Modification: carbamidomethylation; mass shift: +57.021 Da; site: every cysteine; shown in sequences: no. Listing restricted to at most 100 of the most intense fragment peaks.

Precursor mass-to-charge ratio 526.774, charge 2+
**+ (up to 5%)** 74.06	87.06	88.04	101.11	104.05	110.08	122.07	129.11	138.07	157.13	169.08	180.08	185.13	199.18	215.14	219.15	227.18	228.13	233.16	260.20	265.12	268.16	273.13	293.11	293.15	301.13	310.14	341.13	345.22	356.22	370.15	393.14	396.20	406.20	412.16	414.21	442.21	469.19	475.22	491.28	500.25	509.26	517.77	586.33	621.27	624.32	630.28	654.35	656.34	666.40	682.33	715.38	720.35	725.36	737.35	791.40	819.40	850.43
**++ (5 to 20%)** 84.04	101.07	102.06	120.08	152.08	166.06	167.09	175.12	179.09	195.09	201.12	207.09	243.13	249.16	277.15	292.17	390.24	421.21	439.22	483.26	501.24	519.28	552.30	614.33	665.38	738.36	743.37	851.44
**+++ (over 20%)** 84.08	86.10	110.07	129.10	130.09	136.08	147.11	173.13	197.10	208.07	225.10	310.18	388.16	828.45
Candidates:
  SHYLLEYK (confident)
Elemental formula: C50H73N11O14
Theoretical neutral mass: 1051.5338 Da
Matched intensity: 75%
Bond coverage: 7 of 7
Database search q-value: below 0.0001
Protein match: SH3 domain-binding protein 4 (Sh3bp4, Q921I6)
Position in protein: 670-677
Neutral mass: 1051.533 Da
Peak identities:
84.04 imm. E-H2O
84.08 imm. K-NH3
86.10 imm. L/I
101.11 imm. K
102.06 imm. E
110.07 imm. H
129.10 y1-H2O
130.09 y1-NH3
136.08 imm. Y
147.11 y1
197.10 a2
199.18 internal LL-CO
207.09 b2-H2O
215.14 internal LE-CO
225.10 b2
227.18 internal LL
243.13 internal LE
249.16 internal YL-CO
265.12 internal EY-CO
273.13 internal HY-CO
277.15 internal YL
292.17 y2-H2O
293.11 internal EY
293.15 y2-NH3
301.13 internal HY
310.18 y2
356.22 internal LLE
370.15 b3-H2O
388.16 b3
390.24 internal YLL
406.20 internal LEY
414.21 internal HYL
421.21 y3-H2O
439.22 y3
483.26 y7^2+
501.24 b4
517.77 p-H2O^2+
519.28 internal YLLE
552.30 y4
586.33 a5
614.33 b5
665.38 y5
715.38 a6
725.36 b6-H2O
743.37 b6
828.45 y6

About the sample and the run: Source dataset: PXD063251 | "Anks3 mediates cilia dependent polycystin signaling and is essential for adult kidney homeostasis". Species of origin: Mus musculus. Experimental condition: strain: Pkd1 flox/flox; Pax8rtTA; TetOCre; material: primary kidney cell culture; extract: anti-Anks3 immunoprecipitate, 75 kDa gel band. Digested with trypsin. The instrument was Q Exactive Plus.